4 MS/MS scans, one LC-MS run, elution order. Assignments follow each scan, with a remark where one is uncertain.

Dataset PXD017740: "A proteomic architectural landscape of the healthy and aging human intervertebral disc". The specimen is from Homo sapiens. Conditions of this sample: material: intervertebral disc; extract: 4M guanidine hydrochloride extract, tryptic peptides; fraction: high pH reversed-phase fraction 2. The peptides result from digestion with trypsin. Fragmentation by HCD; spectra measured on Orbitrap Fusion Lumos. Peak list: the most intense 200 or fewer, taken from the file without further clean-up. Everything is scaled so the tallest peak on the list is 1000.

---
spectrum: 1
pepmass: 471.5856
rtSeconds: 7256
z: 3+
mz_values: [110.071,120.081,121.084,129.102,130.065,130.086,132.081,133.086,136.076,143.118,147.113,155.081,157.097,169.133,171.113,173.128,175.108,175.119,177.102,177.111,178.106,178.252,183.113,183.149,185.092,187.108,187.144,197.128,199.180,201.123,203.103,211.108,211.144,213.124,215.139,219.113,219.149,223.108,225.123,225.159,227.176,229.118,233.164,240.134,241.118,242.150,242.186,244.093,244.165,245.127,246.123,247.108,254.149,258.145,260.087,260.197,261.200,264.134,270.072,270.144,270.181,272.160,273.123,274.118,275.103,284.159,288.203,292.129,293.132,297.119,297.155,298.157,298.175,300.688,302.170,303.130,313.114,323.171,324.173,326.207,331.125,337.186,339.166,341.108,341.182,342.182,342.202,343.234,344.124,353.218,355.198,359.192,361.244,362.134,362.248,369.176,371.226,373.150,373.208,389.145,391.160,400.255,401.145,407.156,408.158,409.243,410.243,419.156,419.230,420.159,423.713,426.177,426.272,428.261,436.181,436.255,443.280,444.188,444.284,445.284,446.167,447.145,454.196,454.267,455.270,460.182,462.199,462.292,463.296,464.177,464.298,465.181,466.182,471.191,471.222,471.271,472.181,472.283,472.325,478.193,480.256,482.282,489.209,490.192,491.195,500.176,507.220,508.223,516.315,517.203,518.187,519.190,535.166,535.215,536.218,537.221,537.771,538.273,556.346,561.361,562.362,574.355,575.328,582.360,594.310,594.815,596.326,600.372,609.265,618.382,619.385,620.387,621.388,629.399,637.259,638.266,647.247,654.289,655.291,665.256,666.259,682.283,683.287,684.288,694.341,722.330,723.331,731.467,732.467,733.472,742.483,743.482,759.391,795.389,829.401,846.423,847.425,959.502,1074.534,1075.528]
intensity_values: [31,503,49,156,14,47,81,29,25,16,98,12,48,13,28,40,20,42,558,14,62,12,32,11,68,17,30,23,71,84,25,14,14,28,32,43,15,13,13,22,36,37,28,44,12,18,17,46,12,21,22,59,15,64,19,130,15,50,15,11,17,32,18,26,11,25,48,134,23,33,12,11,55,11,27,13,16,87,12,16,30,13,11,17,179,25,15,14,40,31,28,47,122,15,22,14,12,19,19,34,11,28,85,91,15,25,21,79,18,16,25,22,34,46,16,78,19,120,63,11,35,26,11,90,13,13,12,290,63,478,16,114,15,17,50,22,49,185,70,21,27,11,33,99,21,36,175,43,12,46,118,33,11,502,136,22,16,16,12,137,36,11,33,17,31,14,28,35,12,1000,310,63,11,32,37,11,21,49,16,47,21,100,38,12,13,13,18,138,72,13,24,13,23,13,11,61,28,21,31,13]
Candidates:
1) (+57.02)-FSDGAFLGVTTLK | moderate
What each peak is: 147.113 [y1+]; 260.197 [y2+]; 361.244 [y3+]; 462.292 [y4+]; 561.361 [y5+]; 618.382 [y6+]; 731.467 [y7+]; 292.129 [b2+]; 407.156 [b3+]; 464.177 [b4+]; 535.215 [b5+]; 682.283 [b6+]; 129.102 [y1-H2O+]; 130.086 [y1-NH3+]; 242.186 [y2-H2O+]; 343.234 [y3-H2O+]; 444.284 [y4-H2O+]; 600.372 [y6-H2O+]; 300.688 [y6-H2O++]; 274.118 [b2-H2O+]; 389.145 [b3-H2O+]; 446.167 [b4-H2O+]; 517.203 [b5-H2O+]; 177.102 [a1+]; 264.134 [a2+]; 436.181 [a4+]; 507.220 [a5+]; 654.289 [a6+]; 143.118 [int LG-CO]; 157.097 [int GV]; 171.113 [int LG]; 173.128 [int VT-CO]; 175.108 [int TT-CO]; 183.113 [int VT-H2O]; 185.092 [int TT-H2O]; 187.144 [int TL-CO]; 197.128 [int TL-H2O]; 201.123 [int VT]; 203.103 [int TT]; 215.139 [int TL]; 219.113 [int AF]; 240.134 [int GVT-H2O]; 244.093 [int DGA]; 258.145 [int GVT]; 260.087 [int SDG]; 270.181 [int LGV]; 284.159 [int VTT-H2O]; 302.170 [int VTT]; 331.125 [int SDGA]; 359.192 [int GVTT]; 391.160 [int DGAF]; 120.081 [imm F]; 121.084 [imm F 13C]; 178.106 [a1+ 13C]; 261.200 [y2+ 13C]; 293.132 [b2+ 13C]; 362.248 [y3+ 13C]; 408.158 [b3+ 13C]; 445.284 [y4-H2O+ 13C]; 463.296 [y4+ 13C]; 464.298 [y4+ 13C2]; 465.181 [b4+ 13C]; 466.182 [b4+ 13C2]; 508.223 [a5+ 13C]; 536.218 [b5+ 13C]; 537.221 [b5+ 13C2]; 562.362 [y5+ 13C]; 619.385 [y6+ 13C]; 620.387 [y6+ 13C2]; 621.388 [y6+ 13C3]; 655.291 [a6+ 13C]; 683.287 [b6+ 13C]; 684.288 [b6+ 13C2]; 732.467 [y7+ 13C]; 733.472 [y7+ 13C2]

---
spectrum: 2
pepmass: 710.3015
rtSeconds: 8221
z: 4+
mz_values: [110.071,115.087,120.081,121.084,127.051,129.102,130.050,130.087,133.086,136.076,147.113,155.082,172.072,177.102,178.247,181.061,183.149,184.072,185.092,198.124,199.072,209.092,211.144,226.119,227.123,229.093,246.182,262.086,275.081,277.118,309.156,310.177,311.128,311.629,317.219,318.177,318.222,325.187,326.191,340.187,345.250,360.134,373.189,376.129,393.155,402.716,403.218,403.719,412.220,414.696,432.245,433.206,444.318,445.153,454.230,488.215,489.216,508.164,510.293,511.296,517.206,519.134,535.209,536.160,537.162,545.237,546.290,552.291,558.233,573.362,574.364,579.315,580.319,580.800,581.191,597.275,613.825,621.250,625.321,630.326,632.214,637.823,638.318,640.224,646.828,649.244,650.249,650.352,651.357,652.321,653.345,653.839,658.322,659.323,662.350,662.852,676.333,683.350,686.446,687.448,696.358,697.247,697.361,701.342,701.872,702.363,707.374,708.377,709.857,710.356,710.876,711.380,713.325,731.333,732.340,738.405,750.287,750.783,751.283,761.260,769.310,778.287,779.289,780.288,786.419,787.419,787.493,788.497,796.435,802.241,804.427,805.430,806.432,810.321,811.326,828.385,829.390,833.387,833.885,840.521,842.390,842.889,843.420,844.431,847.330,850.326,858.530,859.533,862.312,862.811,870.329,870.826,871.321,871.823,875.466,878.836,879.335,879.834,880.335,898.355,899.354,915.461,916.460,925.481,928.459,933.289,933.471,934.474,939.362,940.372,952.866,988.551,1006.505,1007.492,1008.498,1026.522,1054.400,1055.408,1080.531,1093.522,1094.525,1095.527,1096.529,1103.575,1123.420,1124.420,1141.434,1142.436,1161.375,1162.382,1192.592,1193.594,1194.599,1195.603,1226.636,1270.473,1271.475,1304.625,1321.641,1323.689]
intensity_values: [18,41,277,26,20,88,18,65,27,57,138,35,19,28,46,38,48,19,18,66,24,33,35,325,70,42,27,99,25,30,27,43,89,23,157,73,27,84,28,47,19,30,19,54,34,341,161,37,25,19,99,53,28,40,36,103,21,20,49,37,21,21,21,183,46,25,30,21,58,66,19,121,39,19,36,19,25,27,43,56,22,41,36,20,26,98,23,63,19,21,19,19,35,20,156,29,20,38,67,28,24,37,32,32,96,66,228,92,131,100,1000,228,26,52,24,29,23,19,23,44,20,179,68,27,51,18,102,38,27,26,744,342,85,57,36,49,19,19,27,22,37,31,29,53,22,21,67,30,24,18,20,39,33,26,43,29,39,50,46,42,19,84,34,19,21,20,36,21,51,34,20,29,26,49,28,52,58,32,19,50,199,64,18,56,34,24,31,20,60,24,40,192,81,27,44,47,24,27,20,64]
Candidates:
1) NM(+15.99)NC(+57.02)IEMGGNPLENSGFEPGAFDGLK plus an aluminium ion in place of three protons (+23.958 Da), site not determined | high
What each peak is: 147.113 [y1+]; 317.219 [y3+]; 432.245 [y4+]; 579.315 [y5+]; 650.352 [y6+]; 707.374 [y7+]; 804.427 [y8+]; 402.716 [y8++]; 933.471 [y9+]; 1080.531 [y10+]; 262.086 [b2+]; 376.129 [b3+]; 536.160 [b4+]; 649.244 [b5+]; 802.241 [b6+]; 933.289 [b7+]; 1161.375 [b10+]; 129.102 [y1-H2O+]; 130.087 [y1-NH3+]; 786.419 [y8-H2O+]; 915.461 [y9-H2O+]; 519.134 [b4-NH3+]; 632.214 [b5-NH3+]; 508.164 [a4+]; 621.250 [a5+]; 226.119 [int PGA]; 229.093 [int GGN]; 325.187 [int NPL]; 340.187 [int PLE]; 360.134 [int MGGN]; 373.189 [int PGAF]; 433.206 [int FDGL]; 454.230 [int NPLE]; 488.215 [int PGAFD]; 545.237 [int PGAFDG]; 120.081 [imm F]; 121.084 [imm F 13C]; 227.123 [int PGA 13C]; 318.222 [y3+ 13C]; 326.191 [int NPL 13C]; 403.218 [y8++ 13C]; 403.719 [y8++ 13C2]; 489.216 [int PGAFD 13C]; 537.162 [b4+ 13C]; 580.319 [y5+ 13C]; 650.249 [b5+ 13C]; 651.357 [y6+ 13C]; 708.377 [y7+ 13C]; 787.419 [y8-H2O+ 13C]; 805.430 [y8+ 13C]; 806.432 [y8+ 13C2]; 916.460 [y9-H2O+ 13C]; 934.474 [y9+ 13C]; 1162.382 [b10+ 13C]

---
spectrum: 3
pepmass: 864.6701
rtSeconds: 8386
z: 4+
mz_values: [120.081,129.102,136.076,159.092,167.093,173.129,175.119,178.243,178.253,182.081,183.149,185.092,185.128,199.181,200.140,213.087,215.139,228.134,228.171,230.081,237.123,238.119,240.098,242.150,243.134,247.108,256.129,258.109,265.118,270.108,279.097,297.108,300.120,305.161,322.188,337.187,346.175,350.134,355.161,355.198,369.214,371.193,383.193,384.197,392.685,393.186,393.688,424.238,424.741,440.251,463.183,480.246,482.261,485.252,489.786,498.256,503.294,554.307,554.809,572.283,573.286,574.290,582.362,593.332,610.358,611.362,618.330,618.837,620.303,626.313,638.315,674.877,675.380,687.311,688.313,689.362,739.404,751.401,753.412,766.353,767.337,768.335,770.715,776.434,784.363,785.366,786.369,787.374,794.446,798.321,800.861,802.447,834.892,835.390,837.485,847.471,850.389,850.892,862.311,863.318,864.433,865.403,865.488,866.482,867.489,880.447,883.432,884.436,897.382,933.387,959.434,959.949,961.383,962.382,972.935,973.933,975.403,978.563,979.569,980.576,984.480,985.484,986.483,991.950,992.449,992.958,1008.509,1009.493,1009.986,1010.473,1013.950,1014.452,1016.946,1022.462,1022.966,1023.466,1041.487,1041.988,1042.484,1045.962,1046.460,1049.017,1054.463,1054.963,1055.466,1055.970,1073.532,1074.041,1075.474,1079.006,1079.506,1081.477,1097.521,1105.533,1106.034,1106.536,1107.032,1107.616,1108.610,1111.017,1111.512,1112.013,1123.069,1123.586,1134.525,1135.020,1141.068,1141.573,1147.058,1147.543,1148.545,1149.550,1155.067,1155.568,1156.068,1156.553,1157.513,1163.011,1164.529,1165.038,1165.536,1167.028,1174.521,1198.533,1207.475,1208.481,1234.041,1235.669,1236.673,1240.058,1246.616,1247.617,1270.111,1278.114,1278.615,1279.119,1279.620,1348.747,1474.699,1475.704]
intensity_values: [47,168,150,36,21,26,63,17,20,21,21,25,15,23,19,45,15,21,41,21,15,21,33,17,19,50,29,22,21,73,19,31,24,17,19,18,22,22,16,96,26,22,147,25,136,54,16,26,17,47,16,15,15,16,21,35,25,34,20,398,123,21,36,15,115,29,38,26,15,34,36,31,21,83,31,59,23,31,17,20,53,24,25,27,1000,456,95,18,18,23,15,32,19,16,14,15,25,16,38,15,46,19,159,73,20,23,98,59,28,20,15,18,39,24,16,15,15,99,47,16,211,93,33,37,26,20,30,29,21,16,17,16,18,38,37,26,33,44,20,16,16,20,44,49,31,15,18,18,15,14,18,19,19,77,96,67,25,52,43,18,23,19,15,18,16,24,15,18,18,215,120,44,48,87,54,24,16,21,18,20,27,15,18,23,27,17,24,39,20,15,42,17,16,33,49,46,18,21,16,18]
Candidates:
1) KVPDGLPSALEQLYM(+15.99)EH(+57.02)NNVYTVPDSYFR | moderate
What each peak is: 175.119 [y1+]; 322.188 [y2+]; 485.252 [y3+]; 572.283 [y4+]; 687.311 [y5+]; 784.363 [y6+]; 392.685 [y6++]; 883.432 [y7+]; 984.480 [y8+]; 1147.543 [y9+]; 1246.616 [y10+]; 1474.699 [y12+]; 834.892 [y13++]; 972.935 [y15++]; 1054.463 [y16++]; 228.171 [b2+]; 440.251 [b4+]; 610.358 [b6+]; 794.446 [b8+]; 978.563 [b10+]; 489.786 [b10++]; 1107.616 [b11+]; 554.307 [b11++]; 1235.669 [b12+]; 1348.747 [b13+]; 674.877 [b13++]; 1105.533 [b19++]; 1155.067 [b20++]; 305.161 [y2-NH3+]; 766.353 [y6-H2O+]; 767.337 [y6-NH3+]; 1022.462 [y16-CH4SO++]; 480.246 [b5-NH3+]; 593.332 [b6-NH3+]; 776.434 [b8-H2O+]; 847.471 [b9-H2O+]; 424.238 [b9-H2O++]; 1278.114 [b22-H2O++]; 582.362 [a6+]; 185.092 [int PS]; 185.128 [int AL]; 213.087 [int PD]; 215.139 [int LE-CO]; 237.123 [int YT-CO]; 238.119 [int PSA-H2O]; 240.098 [int EQ-H2O]; 242.150 [int QL]; 243.134 [int LE]; 247.108 [int YT-H2O]; 256.129 [int PSA]; 258.109 [int EQ]; 265.118 [int YT]; 270.108 [int PDG]; 300.120 [int PDS]; 355.198 [int GLPS]; 369.214 [int LPSA]; 371.193 [int LEQ]; 383.193 [int PDGL]; 463.183 [int PDSY]; 498.256 [int PSALE]; 626.313 [int PSALEQ]; 120.081 [imm F]; 136.076 [imm Y]; 384.197 [int PDGL 13C]; 393.186 [y6++ 13C]; 393.688 [y6++ 13C2]; 424.741 [b9-H2O++ 13C]; 554.809 [b11++ 13C]; 573.286 [y4+ 13C]; 574.290 [y4+ 13C2]; 611.362 [b6+ 13C]; 675.380 [b13++ 13C]; 688.313 [y5+ 13C]; 768.335 [y6-NH3+ 13C]; 785.366 [y6+ 13C]; 786.369 [y6+ 13C2]; 787.374 [y6+ 13C3]; 835.390 [y13++ 13C]; 884.436 [y7+ 13C]; 979.569 [b10+ 13C]; 980.576 [b10+ 13C2]; 985.484 [y8+ 13C]; 986.483 [y8+ 13C2]; 1022.966 [y16-CH4SO++ 13C]; 1023.466 [y16-CH4SO++ 13C2]; 1054.963 [y16++ 13C]; 1055.466 [y16++ 13C2]; 1055.970 [y16++ 13C3]; 1106.034 [b19++ 13C]; 1106.536 [b19++ 13C2]; 1107.032 [b19++ 13C3]; 1108.610 [b11+ 13C]; 1148.545 [y9+ 13C]; 1149.550 [y9+ 13C2]; 1155.568 [b20++ 13C]; 1156.068 [b20++ 13C2]; 1236.673 [b12+ 13C]; 1247.617 [y10+ 13C]; 1278.615 [b22-H2O++ 13C]; 1279.119 [b22-H2O++ 13C2]; 1279.620 [b22-H2O++ 13C3]; 1475.704 [y12+ 13C]

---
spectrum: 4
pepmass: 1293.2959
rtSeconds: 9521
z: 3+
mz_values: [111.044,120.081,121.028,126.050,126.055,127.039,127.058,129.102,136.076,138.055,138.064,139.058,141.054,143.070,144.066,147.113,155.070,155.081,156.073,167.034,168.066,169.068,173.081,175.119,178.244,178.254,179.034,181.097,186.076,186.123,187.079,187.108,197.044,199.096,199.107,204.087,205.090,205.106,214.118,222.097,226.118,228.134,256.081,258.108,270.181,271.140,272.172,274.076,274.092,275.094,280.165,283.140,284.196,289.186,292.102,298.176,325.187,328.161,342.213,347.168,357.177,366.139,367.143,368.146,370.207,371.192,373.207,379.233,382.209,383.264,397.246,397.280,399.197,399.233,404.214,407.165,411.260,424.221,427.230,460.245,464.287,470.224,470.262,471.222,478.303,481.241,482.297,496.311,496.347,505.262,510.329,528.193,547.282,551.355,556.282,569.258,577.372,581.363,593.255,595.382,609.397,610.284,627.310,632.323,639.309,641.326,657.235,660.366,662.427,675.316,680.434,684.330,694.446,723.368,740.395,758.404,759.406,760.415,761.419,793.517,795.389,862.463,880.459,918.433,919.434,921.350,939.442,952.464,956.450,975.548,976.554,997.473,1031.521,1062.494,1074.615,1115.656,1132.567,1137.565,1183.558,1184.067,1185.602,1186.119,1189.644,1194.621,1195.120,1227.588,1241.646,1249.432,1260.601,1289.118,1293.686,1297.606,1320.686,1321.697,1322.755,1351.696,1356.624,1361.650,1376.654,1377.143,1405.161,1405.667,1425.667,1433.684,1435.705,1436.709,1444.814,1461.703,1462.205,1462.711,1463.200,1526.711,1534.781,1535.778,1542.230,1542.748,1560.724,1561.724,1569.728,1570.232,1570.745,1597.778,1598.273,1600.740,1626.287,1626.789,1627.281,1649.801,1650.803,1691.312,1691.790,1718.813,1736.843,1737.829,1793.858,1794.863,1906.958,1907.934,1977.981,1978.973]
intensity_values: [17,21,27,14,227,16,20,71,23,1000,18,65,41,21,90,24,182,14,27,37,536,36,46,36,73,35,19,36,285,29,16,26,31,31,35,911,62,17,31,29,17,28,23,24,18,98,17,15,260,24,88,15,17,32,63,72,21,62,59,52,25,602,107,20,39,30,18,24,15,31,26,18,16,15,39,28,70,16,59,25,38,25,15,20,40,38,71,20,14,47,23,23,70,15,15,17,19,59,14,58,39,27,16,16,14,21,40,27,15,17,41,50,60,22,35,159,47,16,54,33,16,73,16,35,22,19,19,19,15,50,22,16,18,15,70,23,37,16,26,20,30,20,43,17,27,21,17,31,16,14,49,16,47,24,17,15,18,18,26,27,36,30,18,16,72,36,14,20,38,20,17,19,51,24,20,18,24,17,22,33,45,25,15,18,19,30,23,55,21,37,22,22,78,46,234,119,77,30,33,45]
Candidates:
1) VGNVQELSELSEQVLETLHDAMH(+57.02)ETLC(+57.02)PGVTDAAK | very low
2) VGNVQELSELSEQVLETLH(+57.02)DAMHETLC(+57.02)PGVTDAAK | very low
3) VGNVQELSELSEQVLETLHDAM(+57.02)HETLC(+57.02)PGVTDAAK | very low
What each peak is (top candidate): 147.113 [y1+]; 289.186 [y3+]; 404.214 [y4+]; 505.262 [y5+]; 758.404 [y8+]; 918.433 [y9+]; 1031.521 [y10+]; 1132.567 [y11+]; 1062.494 [y19++]; 1183.558 [y21++]; 1361.650 [y24++]; 1405.161 [y25++]; 1461.703 [y26++]; 1569.728 [y28++]; 1626.287 [y29++]; 271.140 [b3+]; 370.207 [b4+]; 627.310 [b6+]; 740.395 [b7+]; 1560.724 [b27++]; 371.192 [y8-NH3++]; 481.241 [b5-NH3+]; 610.284 [b6-NH3+]; 723.368 [b7-NH3+]; 939.442 [b9-NH3+]; 1137.565 [b21-H2O++]; 1600.740 [b28-NH3++]; 129.102 [a2+]; 342.213 [a4+]; 759.406 [y8+ 13C]; 760.415 [y8+ 13C2]; 919.434 [y9+ 13C]; 1184.067 [y21++ 13C]; 1405.667 [y25++ 13C]; 1462.205 [y26++ 13C]; 1462.711 [y26++ 13C2]; 1463.200 [y26++ 13C3]; 1570.232 [y28++ 13C]; 1570.745 [y28++ 13C2]; 1626.789 [y29++ 13C]; 1627.281 [y29++ 13C2]